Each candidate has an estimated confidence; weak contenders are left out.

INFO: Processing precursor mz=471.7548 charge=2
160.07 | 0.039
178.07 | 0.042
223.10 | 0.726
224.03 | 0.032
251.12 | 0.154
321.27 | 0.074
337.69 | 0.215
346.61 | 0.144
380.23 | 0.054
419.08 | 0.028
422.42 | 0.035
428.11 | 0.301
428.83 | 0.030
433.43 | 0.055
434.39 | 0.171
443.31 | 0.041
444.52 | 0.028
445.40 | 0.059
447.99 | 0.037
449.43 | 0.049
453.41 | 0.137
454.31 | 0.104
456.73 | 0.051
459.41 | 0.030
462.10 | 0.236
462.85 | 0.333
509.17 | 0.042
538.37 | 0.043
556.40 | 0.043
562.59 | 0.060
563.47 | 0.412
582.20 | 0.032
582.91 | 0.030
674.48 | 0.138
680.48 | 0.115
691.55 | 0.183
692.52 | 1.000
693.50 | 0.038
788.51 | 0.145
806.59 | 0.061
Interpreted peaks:
321.27,y(2)
434.39,y(3)
563.47,y(4)
692.52,y(5)
428.11,y(6)^2
251.12,b(2)
380.23,b(3)
509.17,b(4)
788.51,b(6)
674.48,y(5)-H2O
223.10,a(2)
462.85,precursor-H2O^2
693.50,y(5) iso1
Rank 1: SYEEIR(+10)K(+8)
Estimated probability: 0.99
Alternatives: -
Modifications: a heavy SILAC label on R6 and a heavy SILAC label on K7
Elemental formula: C28[13C]12H65N5[15N]6O14
Calculated mass: 941.4937 Da
Precursor error: +1.4 ppm
Share of listed intensity explained: 65%
Bond coverage: 6 of 6
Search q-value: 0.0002
From protein: ATP-dependent zinc metalloprotease FtsH (ftsH, A0A0H3KEJ6)
Protein's organism: Staphylococcus aureus
Stretches of unproven order: none

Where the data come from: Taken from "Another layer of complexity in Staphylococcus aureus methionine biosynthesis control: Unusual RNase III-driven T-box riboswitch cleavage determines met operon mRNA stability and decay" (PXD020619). Derived from Staphylococcus aureus subsp. aureus str. Newman. Proteolytic enzyme: trypsin. Spectra were acquired by CID fragmentation. Fragments were measured at unit resolution, so match them within 0.5 m/z.